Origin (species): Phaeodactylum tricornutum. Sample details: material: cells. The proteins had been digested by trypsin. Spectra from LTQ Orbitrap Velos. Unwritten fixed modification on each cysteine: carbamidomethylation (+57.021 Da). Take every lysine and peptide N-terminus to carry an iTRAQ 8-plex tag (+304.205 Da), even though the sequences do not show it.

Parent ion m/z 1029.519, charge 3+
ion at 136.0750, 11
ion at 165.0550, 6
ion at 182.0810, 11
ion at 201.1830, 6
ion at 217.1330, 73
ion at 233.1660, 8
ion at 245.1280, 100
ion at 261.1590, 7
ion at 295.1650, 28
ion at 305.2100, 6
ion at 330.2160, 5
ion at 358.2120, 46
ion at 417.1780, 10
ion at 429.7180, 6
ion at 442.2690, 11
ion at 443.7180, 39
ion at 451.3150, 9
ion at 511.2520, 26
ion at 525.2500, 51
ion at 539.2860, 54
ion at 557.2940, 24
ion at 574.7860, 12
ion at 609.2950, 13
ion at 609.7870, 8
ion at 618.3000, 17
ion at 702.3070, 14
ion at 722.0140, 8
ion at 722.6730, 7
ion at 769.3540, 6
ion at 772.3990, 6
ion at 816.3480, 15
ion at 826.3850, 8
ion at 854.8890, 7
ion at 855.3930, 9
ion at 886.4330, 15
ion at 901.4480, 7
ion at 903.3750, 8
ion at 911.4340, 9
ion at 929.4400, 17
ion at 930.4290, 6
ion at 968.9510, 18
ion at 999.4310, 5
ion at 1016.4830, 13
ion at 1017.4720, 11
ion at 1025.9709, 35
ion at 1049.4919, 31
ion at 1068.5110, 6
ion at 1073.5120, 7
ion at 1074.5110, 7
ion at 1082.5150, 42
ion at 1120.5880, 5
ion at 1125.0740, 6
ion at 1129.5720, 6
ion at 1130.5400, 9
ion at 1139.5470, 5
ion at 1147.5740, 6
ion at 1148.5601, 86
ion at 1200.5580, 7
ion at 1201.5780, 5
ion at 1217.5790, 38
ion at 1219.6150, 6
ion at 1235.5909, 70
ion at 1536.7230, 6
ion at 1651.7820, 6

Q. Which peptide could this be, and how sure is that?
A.
#1 HDSQNYVSPGFDGLDNLITGLPFLY: 99%

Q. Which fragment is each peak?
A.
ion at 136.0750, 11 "immonium Y"
ion at 165.0550, 6 "?"
ion at 182.0810, 11 "y1"
ion at 201.1830, 6 "?"
ion at 217.1330, 73 "internal-PF-CO"
ion at 233.1660, 8 "internal-FL-CO"
ion at 245.1280, 100 "internal-PF"
ion at 261.1590, 7 "internal-FL"
ion at 295.1650, 28 "y2"
ion at 305.2100, 6 "cleaved tag"
ion at 330.2160, 5 "?"
ion at 358.2120, 46 "internal-LPF"
ion at 417.1780, 10 "internal-PGFD"
ion at 429.7180, 6 "?"
ion at 442.2690, 11 "b1"
ion at 443.7180, 39 "b5^2"
ion at 451.3150, 9 "?"
ion at 511.2520, 26 "?"
ion at 525.2500, 51 "b6^2"
ion at 539.2860, 54 "y4"
ion at 557.2940, 24 "b2"
ion at 574.7860, 12 "b7^2"
ion at 609.2950, 13 "b8-H2O^2"
ion at 609.7870, 8 "b8-NH3^2"
ion at 618.3000, 17 "b8^2"
ion at 702.3070, 14 "?"
ion at 722.0140, 8 "?"
ion at 722.6730, 7 "?"
ion at 769.3540, 6 "?"
ion at 772.3990, 6 "?"
ion at 816.3480, 15 "?"
ion at 826.3850, 8 "b12^2"
ion at 854.8890, 7 "b13^2"
ion at 855.3930, 9 "b13^2 13C"
ion at 886.4330, 15 "b5"
ion at 901.4480, 7 "?"
ion at 903.3750, 8 "?"
ion at 911.4340, 9 "b14^2"
ion at 929.4400, 17 "?"
ion at 930.4290, 6 "?"
ion at 968.9510, 18 "b15^2"
ion at 999.4310, 5 "?"
ion at 1016.4830, 13 "?"
ion at 1017.4720, 11 "?"
ion at 1025.9709, 35 "b16^2"
ion at 1049.4919, 31 "b6"
ion at 1068.5110, 6 "?"
ion at 1073.5120, 7 "b17-H2O^2"
ion at 1074.5110, 7 "?"
ion at 1082.5150, 42 "b17^2"
ion at 1120.5880, 5 "?"
ion at 1125.0740, 6 "?"
ion at 1129.5720, 6 "?"
ion at 1130.5400, 9 "b7-H2O"
ion at 1139.5470, 5 "?"
ion at 1147.5740, 6 "?"
ion at 1148.5601, 86 "b7"
ion at 1200.5580, 7 "?"
ion at 1201.5780, 5 "?"
ion at 1217.5790, 38 "b8-H2O"
ion at 1219.6150, 6 "?"
ion at 1235.5909, 70 "b8"
ion at 1536.7230, 6 "b11"
ion at 1651.7820, 6 "?"

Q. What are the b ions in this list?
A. b1, b2, b5, b6, b7, b8, b11, b12, b13, b14, b15, b16 and b17.

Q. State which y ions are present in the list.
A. y1, y2 and y4.